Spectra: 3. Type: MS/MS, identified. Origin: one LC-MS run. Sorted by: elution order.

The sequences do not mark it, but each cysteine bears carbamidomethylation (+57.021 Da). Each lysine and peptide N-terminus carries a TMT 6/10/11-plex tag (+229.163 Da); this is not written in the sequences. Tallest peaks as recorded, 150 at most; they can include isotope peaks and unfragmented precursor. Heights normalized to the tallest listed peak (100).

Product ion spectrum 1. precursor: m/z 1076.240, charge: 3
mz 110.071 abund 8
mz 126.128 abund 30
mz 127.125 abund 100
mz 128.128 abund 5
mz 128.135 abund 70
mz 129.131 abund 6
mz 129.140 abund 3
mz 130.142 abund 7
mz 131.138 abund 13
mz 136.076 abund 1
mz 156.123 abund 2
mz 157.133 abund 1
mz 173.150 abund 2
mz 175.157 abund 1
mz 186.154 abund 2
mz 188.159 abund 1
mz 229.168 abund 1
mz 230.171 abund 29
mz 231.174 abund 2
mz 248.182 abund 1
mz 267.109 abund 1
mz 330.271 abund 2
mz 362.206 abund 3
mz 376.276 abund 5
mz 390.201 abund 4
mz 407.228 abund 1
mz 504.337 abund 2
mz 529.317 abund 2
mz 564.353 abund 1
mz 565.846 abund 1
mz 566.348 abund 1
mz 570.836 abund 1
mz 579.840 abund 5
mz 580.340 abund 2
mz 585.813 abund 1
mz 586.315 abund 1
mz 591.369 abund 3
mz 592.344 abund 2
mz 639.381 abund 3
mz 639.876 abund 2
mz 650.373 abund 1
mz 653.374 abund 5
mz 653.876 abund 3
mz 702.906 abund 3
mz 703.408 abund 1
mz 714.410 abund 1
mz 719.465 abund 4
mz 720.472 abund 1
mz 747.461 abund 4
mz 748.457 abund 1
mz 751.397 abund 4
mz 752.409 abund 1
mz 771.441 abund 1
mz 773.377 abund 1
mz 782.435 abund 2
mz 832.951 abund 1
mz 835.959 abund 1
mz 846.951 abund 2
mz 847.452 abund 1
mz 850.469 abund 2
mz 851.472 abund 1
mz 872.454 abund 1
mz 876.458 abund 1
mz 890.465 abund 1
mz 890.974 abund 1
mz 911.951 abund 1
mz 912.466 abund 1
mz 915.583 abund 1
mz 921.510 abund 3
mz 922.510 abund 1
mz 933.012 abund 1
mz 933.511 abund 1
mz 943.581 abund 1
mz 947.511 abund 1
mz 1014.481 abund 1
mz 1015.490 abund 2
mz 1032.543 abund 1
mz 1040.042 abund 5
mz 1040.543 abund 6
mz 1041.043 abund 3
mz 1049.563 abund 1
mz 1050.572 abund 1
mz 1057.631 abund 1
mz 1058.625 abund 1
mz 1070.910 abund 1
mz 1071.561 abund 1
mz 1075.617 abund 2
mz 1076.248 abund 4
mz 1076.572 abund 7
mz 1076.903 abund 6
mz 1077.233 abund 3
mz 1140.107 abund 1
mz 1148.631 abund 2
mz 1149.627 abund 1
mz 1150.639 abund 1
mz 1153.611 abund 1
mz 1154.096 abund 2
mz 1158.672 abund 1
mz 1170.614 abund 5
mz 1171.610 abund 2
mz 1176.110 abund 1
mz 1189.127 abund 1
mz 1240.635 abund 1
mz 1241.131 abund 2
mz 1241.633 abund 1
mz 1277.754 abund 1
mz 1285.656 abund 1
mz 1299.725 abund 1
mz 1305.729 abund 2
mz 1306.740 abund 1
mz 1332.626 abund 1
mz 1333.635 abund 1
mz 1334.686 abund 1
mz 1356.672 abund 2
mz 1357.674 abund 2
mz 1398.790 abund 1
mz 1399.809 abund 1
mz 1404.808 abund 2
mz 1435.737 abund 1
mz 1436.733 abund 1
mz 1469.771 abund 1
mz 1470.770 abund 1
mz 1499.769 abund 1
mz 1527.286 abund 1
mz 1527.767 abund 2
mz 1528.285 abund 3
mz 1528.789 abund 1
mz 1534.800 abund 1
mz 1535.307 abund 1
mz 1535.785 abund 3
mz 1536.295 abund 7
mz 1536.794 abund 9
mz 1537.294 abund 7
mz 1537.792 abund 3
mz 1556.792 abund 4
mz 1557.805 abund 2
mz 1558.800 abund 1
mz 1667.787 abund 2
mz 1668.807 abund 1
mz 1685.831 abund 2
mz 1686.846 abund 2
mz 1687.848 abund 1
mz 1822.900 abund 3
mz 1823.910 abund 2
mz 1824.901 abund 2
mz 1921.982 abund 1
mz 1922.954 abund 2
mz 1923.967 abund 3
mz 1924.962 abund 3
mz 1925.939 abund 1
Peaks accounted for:
y1 +K: 376.276
y2 +Q: 504.337
y3 +S: 591.369
y4 +C: 751.397
y5 +V: 850.469
y6 +A: 921.510
y7 +Q: 1049.563
y8 +V: 1148.631
y10 +AD: 1334.686
y12 +SL: 1534.800
y13 +E(+21.98): 1685.831
y14 +H: 1822.900
y14²⁺: 911.951
y15 +V: 1921.982
y20²⁺: 1240.635
b1 +C: 390.201
b2 +K: 747.461
b4 +PV: 943.581
b5 +N: 1057.631
b5²⁺: 529.317
b6 +T: 1158.672
b6²⁺: 579.840
b7 +F: 1305.729
b7²⁺: 653.374
b8 +V: 1404.808
b8²⁺: 702.906
b9²⁺ +H: 771.441
b10²⁺ +E(+21.98): 846.951
b11²⁺ +S: 890.465
b14²⁺ +LAD: 1040.042
b16²⁺ +VQ: 1153.611
b17²⁺ +A: 1189.127
y7-NH3: 1032.543
b6-H2O²⁺: 570.836
a1: 362.206
a2: 719.465
a4: 915.583
a7: 1277.754
imm(H): 110.071
tag ion: 230.171
reporter: 126.128
reporter: 127.125
reporter: 128.128
reporter: 128.135
reporter: 129.131
reporter: 129.140
reporter: 130.142
reporter: 131.138
tag ion M+1: 231.174
b6²⁺ M+1: 580.340
b7²⁺ M+1: 653.876
b8²⁺ M+1: 703.408
a2 M+1: 720.472
b2 M+1: 748.457
b10²⁺ M+1: 847.452
y5 M+1: 851.472
b11²⁺ M+1: 890.974
y6 M+1: 922.510
b14²⁺ M+1: 1040.543
b14²⁺ M+2: 1041.043
y7 M+1: 1050.572
b5 M+1: 1058.625
y8 M+1: 1149.627
y8 M+2: 1150.639
y20²⁺ M+1: 1241.131
y20²⁺ M+2: 1241.633
b7 M+1: 1306.740
y13 M+1: 1686.846
y13 M+2: 1687.848
y14 M+1: 1823.910
y14 M+2: 1824.901
Suggested sequence: CKPVNTFVHESLADVQAVCSQK with a sodium ion in place of a proton (+21.982 Da) (unlocalised)
Reliability: highly likely, 90%
Measured neutral mass: 3225.698 Da

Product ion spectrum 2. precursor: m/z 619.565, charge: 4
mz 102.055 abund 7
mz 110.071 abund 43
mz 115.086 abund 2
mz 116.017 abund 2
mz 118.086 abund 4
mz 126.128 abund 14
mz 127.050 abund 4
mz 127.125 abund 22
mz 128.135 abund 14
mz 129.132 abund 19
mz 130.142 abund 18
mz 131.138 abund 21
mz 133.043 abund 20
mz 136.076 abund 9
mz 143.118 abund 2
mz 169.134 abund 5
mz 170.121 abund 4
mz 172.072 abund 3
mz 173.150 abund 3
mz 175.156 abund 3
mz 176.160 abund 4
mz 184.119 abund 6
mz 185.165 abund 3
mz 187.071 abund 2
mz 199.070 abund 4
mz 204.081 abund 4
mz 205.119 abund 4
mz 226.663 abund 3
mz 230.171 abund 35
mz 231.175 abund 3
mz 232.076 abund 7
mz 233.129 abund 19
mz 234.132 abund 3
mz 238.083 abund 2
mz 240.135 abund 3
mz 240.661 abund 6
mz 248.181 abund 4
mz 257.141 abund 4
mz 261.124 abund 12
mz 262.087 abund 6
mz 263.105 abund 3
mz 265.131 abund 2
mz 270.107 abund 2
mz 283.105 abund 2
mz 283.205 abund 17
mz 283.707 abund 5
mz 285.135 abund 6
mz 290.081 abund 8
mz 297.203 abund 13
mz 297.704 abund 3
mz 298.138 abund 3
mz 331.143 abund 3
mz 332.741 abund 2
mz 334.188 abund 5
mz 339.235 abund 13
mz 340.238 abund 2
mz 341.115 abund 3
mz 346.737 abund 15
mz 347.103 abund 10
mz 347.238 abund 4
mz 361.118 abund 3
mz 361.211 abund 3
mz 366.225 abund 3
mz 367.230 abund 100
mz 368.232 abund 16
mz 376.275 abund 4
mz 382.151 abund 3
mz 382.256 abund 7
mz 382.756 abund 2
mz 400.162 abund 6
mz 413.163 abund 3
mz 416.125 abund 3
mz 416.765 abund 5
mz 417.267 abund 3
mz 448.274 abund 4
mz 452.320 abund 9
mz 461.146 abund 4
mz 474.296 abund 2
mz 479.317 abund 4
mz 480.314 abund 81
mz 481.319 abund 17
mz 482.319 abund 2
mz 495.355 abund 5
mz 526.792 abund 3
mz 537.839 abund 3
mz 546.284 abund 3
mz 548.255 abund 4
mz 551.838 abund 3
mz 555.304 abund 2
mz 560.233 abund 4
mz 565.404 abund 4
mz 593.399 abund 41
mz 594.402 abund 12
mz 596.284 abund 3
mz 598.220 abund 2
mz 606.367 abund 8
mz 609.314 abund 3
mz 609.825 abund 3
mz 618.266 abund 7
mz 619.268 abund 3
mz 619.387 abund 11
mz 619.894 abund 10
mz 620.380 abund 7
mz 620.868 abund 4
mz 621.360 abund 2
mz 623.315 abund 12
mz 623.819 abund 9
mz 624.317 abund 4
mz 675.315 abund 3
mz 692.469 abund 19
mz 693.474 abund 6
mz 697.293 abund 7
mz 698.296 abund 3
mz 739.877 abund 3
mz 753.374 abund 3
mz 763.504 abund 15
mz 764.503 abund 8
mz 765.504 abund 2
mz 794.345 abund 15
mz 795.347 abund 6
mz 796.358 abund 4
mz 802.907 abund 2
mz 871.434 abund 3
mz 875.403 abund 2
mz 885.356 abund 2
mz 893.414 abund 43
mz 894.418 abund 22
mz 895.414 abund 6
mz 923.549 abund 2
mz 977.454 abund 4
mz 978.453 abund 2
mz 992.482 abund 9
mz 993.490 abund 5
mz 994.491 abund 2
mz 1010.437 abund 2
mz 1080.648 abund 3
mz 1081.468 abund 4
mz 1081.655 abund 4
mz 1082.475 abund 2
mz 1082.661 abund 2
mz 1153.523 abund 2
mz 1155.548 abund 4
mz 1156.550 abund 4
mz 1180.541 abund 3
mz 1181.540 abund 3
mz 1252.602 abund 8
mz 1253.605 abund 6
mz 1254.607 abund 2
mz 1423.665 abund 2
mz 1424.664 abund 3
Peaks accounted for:
y1 +V: 118.086
y2 +S: 205.119
y4 +D(+21.98)A: 413.163
y5 +F: 560.233
y6 +H: 697.293
y8 +PV: 893.414
y9 +V: 992.482
y10 +Y: 1155.548
y11 +P: 1252.602
y13 +GN: 1423.665
b1 +H: 367.230
b1²⁺: 184.119
b2 +I: 480.314
b2²⁺: 240.661
b3 +I: 593.399
b3²⁺: 297.203
b4 +V: 692.469
b4²⁺: 346.737
b5 +A: 763.504
b5²⁺: 382.256
b7²⁺ +CE: 526.792
b8²⁺ +G: 555.304
y8-H2O: 875.403
y12-NH3²⁺: 675.315
a1: 339.235
a2: 452.320
a3: 565.404
internal GN: 172.072
internal EG: 187.071
internal AC-CO: 204.081
internal AC: 232.076
internal PY-CO: 233.129
internal HF-CO: 257.141
internal PY: 261.124
internal CE-CO: 262.087
internal HF: 285.135
internal CE: 290.081
internal VAC: 331.143
internal PVH: 334.188
internal CEG: 347.103
internal ACE: 361.118
internal CEGN: 461.146
internal PVHFD(+21.98): 618.266
imm(E): 102.055
imm(H): 110.071
imm(C(cam)): 133.043
imm(Y): 136.076
tag ion: 230.171
reporter: 126.128
reporter: 127.125
reporter: 128.135
reporter: 129.132
reporter: 130.142
reporter: 131.138
tag ion M+1: 231.175
internal PY-CO M+1: 234.132
b3²⁺ M+1: 297.704
a1 M+1: 340.238
b4²⁺ M+1: 347.238
b1 M+1: 368.232
b5²⁺ M+1: 382.756
b2 M+1: 481.319
b2 M+2: 482.319
b3 M+1: 594.402
internal PVHFD(+21.98) M+1: 619.268
b4 M+1: 693.474
y6 M+1: 698.296
b5 M+1: 764.503
b5 M+2: 765.504
y8 M+1: 894.418
y8 M+2: 895.414
y9 M+1: 993.490
y9 M+2: 994.491
y10 M+1: 1156.550
y11 M+1: 1253.605
y11 M+2: 1254.607
y13 M+1: 1424.664
Suggested sequence: HIIVACEGNPYVPVHFDASV plus a sodium ion in place of a proton (+21.982 Da), site not determined
Reliability: highly likely, 90%
Measured neutral mass: 2474.231 Da

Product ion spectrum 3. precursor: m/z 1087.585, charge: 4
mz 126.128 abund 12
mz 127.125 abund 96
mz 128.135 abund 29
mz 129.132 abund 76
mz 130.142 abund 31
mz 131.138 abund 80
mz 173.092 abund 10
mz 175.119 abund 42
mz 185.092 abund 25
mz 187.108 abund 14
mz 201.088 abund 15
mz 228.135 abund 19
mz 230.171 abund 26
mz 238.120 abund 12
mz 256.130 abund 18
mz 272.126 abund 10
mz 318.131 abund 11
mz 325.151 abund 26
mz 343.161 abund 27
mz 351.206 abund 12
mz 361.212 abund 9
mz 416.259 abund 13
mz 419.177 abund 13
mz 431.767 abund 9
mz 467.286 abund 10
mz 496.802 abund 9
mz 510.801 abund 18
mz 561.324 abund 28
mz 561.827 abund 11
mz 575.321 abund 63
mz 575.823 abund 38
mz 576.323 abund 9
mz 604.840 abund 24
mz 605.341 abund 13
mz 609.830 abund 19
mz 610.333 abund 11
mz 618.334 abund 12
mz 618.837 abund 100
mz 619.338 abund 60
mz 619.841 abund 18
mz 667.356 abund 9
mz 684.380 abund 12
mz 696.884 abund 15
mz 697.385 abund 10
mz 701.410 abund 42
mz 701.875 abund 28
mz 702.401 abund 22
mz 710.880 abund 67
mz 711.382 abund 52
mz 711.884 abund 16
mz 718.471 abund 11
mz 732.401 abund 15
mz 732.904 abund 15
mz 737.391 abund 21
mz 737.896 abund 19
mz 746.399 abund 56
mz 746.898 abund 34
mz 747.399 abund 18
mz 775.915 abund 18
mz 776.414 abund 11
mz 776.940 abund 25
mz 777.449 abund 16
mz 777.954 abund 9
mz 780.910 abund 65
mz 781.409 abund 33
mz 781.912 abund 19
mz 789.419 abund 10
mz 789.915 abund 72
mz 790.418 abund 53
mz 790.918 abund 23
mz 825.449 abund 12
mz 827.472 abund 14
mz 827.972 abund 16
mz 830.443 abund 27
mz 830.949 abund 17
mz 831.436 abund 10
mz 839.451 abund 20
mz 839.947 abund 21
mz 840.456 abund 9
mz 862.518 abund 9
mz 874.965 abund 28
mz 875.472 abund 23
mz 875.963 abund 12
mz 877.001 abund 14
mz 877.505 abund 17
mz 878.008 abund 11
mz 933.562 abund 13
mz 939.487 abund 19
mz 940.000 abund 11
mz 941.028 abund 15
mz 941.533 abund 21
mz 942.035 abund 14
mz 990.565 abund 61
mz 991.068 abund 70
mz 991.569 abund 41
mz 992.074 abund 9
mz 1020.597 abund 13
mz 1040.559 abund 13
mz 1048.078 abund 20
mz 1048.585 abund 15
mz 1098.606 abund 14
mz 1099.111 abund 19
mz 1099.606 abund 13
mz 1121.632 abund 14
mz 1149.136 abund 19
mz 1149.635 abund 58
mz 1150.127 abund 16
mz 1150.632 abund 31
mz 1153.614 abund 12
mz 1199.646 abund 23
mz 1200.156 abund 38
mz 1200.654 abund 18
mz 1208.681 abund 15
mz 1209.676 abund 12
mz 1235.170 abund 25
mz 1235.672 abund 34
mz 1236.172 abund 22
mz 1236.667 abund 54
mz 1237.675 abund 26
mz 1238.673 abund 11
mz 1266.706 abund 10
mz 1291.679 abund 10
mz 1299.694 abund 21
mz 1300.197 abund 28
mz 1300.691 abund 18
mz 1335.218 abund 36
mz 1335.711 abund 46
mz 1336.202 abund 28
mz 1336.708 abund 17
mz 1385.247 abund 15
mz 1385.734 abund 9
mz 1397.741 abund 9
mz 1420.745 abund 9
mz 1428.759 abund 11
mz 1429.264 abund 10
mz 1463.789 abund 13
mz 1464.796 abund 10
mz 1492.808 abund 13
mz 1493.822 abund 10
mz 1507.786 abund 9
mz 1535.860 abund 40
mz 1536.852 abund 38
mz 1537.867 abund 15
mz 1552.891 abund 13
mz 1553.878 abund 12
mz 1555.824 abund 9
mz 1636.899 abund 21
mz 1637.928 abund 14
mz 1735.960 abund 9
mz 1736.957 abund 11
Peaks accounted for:
y1 +R: 175.119
y3 +QI: 416.259
y5 +RE: 701.410
y5²⁺: 351.206
y13: 1552.891
y13²⁺: 776.940
y14²⁺ +T: 827.472
y15²⁺ +V: 877.001
y16²⁺ +Q: 941.028
y17²⁺ +V: 990.565
y18²⁺ +D: 1048.078
y19²⁺ +T: 1098.606
y20²⁺ +T: 1149.136
y21²⁺ +T: 1199.646
y22²⁺ +A: 1235.170
y23²⁺ +E: 1299.694
y24²⁺ +A: 1335.218
y27²⁺ +ASV: 1463.789
y29²⁺ +PS: 1555.824
b1 +M: 361.212
b2 +K: 718.471
b4 +GS: 862.518
b4²⁺: 431.767
b5 +A: 933.562
b5²⁺: 467.286
b6 +S: 1020.597
b6²⁺: 510.801
b7 +E: 1149.635
b7²⁺: 575.321
b8 +S: 1236.667
b8²⁺: 618.837
b9²⁺ +P: 667.356
b10 +S: 1420.745
b10²⁺: 710.880
b11²⁺ +A: 746.399
b12²⁺ +S: 789.915
b13²⁺ +V: 839.451
b14²⁺ +A: 874.965
b15²⁺ +E: 939.487
y5-NH3: 684.380
y8-NH3: 1040.559
y10-NH3: 1266.706
y13-NH3: 1535.860
y14-NH3: 1636.899
y15-NH3: 1735.960
b8-H2O²⁺: 609.830
b10-H2O²⁺: 701.875
b11-H2O²⁺: 737.391
b12-H2O²⁺: 780.910
b13-H2O²⁺: 830.443
a8: 1208.681
internal AT: 173.092
internal SP: 185.092
internal SV: 187.108
internal AE: 201.088
internal VQ: 228.135
internal PSA-H2O: 238.120
internal PSA: 256.130
internal SPS: 272.126
internal TTD: 318.131
internal DVQ: 343.161
internal TTTD: 419.177
tag ion: 230.171
reporter: 126.128
reporter: 127.125
reporter: 128.135
reporter: 129.132
reporter: 130.142
reporter: 131.138
b7²⁺ M+1: 575.823
b7²⁺ M+2: 576.323
b8-H2O²⁺ M+1: 610.333
b8²⁺ M+1: 619.338
b8²⁺ M+2: 619.841
b10²⁺ M+1: 711.382
b10²⁺ M+2: 711.884
b11-H2O²⁺ M+1: 737.896
b11²⁺ M+1: 746.898
b11²⁺ M+2: 747.399
b12-H2O²⁺ M+1: 781.409
b12-H2O²⁺ M+2: 781.912
b12²⁺ M+1: 790.418
b12²⁺ M+2: 790.918
y14²⁺ M+1: 827.972
b13-H2O²⁺ M+1: 830.949
b13²⁺ M+1: 839.947
b13²⁺ M+2: 840.456
b14²⁺ M+1: 875.472
y15²⁺ M+1: 877.505
y15²⁺ M+2: 878.008
y16²⁺ M+1: 941.533
y16²⁺ M+2: 942.035
y17²⁺ M+1: 991.068
y17²⁺ M+2: 991.569
y17²⁺ M+3: 992.074
y18²⁺ M+1: 1048.585
y19²⁺ M+1: 1099.111
y19²⁺ M+2: 1099.606
b7 M+1: 1150.632
y21²⁺ M+1: 1200.156
y21²⁺ M+2: 1200.654
a8 M+1: 1209.676
y22²⁺ M+1: 1235.672
y22²⁺ M+2: 1236.172
b8 M+1: 1237.675
b8 M+2: 1238.673
y23²⁺ M+1: 1300.197
y23²⁺ M+2: 1300.691
y24²⁺ M+1: 1335.711
y24²⁺ M+2: 1336.202
y24²⁺ M+3: 1336.708
y13-NH3 M+1: 1536.852
y13-NH3 M+2: 1537.867
y15-NH3 M+1: 1736.957
Suggested sequence: MKGSASESPSASVAEATTTDVQVTPTALLQLDREQIR selected as M+1
Reliability: almost certain, 99%
Bonds covered: 26 of 36 | Measured neutral mass: 4346.311 Da (M+1 peak) | Order not fixed by the main ion series: G3-S4, P25-D32, R33-E34, Q35-I36

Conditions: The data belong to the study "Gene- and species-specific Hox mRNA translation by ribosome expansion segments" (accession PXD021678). The sample was sourced from Mus musculus. Experimental condition: strain: C3H/10T1/2; material: cell lysate; extract: 4xS1m aptamer RNA pulldown, RNase A eluate. The digesting enzyme was trypsin. Mass spectrometer LTQ Orbitrap Elite, fragmentation HCD.